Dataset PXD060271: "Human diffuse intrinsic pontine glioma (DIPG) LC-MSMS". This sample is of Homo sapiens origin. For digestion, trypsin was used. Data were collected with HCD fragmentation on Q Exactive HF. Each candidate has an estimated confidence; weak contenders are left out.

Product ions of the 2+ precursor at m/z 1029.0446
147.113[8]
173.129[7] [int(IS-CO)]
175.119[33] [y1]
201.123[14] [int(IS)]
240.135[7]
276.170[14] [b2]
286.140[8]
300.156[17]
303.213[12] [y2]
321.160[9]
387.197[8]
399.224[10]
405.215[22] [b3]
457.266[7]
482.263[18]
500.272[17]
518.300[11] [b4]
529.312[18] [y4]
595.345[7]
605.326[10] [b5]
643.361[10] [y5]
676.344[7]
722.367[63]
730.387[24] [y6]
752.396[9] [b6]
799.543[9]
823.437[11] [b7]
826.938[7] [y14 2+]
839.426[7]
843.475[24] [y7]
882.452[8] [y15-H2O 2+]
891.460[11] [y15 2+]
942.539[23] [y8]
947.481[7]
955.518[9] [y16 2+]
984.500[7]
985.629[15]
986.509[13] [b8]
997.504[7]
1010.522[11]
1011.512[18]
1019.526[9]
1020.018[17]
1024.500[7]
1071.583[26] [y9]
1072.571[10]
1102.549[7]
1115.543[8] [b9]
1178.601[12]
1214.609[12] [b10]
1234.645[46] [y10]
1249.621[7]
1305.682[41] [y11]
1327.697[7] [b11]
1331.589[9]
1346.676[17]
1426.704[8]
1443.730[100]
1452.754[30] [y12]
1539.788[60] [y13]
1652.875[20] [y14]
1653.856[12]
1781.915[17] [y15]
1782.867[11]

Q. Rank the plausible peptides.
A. FKEISFAYEVLSNPEKR
Chance of being right: 99%

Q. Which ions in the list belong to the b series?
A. b2, b3, b4, b5, b6, b7, b8, b9, b10 and b11.

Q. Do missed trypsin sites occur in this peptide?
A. The missed-cleavage count is 2, with no cut after K2 and K16.

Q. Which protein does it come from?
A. DnaJ homolog subfamily A member 2 (DNAJA2, O60884), residues 47 to 63.

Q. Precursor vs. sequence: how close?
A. The calculated m/z is 1029.0387, so the error is +5.7 ppm.